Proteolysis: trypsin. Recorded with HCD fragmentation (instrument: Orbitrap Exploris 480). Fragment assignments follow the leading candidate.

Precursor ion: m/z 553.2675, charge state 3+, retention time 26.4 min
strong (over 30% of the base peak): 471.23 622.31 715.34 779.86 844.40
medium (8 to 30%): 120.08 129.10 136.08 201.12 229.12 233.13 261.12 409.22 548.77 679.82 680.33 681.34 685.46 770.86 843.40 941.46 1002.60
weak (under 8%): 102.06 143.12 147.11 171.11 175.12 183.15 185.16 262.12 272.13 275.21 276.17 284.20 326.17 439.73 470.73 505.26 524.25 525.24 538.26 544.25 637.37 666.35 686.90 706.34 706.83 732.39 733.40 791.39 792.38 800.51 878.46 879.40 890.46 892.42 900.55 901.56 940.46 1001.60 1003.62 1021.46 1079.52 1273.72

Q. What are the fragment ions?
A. E immonium at 102.06, F immonium at 120.08, y1 at 175.12, a2 at 201.12, b2 at 229.12, y4-NH3^2+ at 261.12, y3 at 409.22, y8^2+ at 505.26, y4 at 538.26, y9^2+ at 548.77, y10^2+ at 622.31, y11^2+ at 679.82, y12-H2O^2+ at 706.34, y12-NH3^2+ at 706.83, y12^2+ at 715.34, y13-H2O^2+ at 770.86, y13^2+ at 779.86, y7-NH3 at 879.40, y9-NH3 at 1079.52

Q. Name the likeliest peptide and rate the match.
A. VEADFSLSRDEFSR
Est. probability: 0.99

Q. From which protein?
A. DegT/DnrJ/EryC1/StrS aminotransferase (aspB-like1, Q6M0C0, Methanococcus maripaludis), residues 283 to 296.